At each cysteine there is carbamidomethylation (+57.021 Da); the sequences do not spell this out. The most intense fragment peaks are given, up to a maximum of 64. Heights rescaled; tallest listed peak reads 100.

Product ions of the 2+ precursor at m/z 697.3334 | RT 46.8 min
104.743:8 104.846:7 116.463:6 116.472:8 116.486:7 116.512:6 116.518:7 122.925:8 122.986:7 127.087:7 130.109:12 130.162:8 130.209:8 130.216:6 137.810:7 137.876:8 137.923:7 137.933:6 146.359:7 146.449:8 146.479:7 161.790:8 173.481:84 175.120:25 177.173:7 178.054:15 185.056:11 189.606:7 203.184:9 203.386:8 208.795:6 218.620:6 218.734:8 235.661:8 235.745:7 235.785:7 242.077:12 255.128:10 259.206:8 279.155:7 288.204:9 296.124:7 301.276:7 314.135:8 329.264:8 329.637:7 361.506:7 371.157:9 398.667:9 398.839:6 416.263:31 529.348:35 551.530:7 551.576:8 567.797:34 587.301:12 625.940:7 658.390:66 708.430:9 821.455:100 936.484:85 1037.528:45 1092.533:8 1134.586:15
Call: DSGPTDYELQIR (99%)
Modified residues: none | Theoretical neutral mass: 1392.6521 Da | Mass error: +0.1 ppm | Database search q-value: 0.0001 | Protein: Lipoprotein, putative (DVU_1195, Q72CT8) | Species: Nitratidesulfovibrio vulgaris
Peak assignments:
104.743 8 unassigned
104.846 7 unassigned
116.463 6 unassigned
116.472 8 unassigned
116.486 7 unassigned
116.512 6 unassigned
116.518 7 unassigned
122.925 8 unassigned
122.986 7 unassigned
127.087 7 unassigned
130.109 12 unassigned
130.162 8 unassigned
130.209 8 unassigned
130.216 6 unassigned
137.810 7 unassigned
137.876 8 unassigned
137.923 7 unassigned
137.933 6 unassigned
146.359 7 unassigned
146.449 8 unassigned
146.479 7 unassigned
161.790 8 unassigned
173.481 84 unassigned
175.120 25 y1
177.173 7 unassigned
178.054 15 unassigned
185.056 11 b2-H2O
189.606 7 unassigned
203.184 9 unassigned
203.386 8 unassigned
208.795 6 unassigned
218.620 6 unassigned
218.734 8 unassigned
235.661 8 unassigned
235.745 7 unassigned
235.785 7 unassigned
242.077 12 b3-H2O
255.128 10 unassigned
259.206 8 unassigned
279.155 7 unassigned
288.204 9 y2
296.124 7 internal PTD-H2O
301.276 7 unassigned
314.135 8 internal PTD
329.264 8 unassigned
329.637 7 unassigned
361.506 7 unassigned
371.157 9 internal GPTD
398.667 9 unassigned
398.839 6 unassigned
416.263 31 y3
529.348 35 y4
551.530 7 unassigned
551.576 8 unassigned
567.797 34 y9++
587.301 12 y10-H2O++
625.940 7 unassigned
658.390 66 y5
708.430 9 unassigned
821.455 100 y6
936.484 85 y7
1037.528 45 y8
1092.533 8 unassigned
1134.586 15 y9

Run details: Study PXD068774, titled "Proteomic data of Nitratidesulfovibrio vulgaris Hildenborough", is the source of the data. The sample was sourced from Nitratidesulfovibrio vulgaris str. Hildenborough. The peptides result from digestion with trypsin. Measured on Orbitrap Fusion (HCD).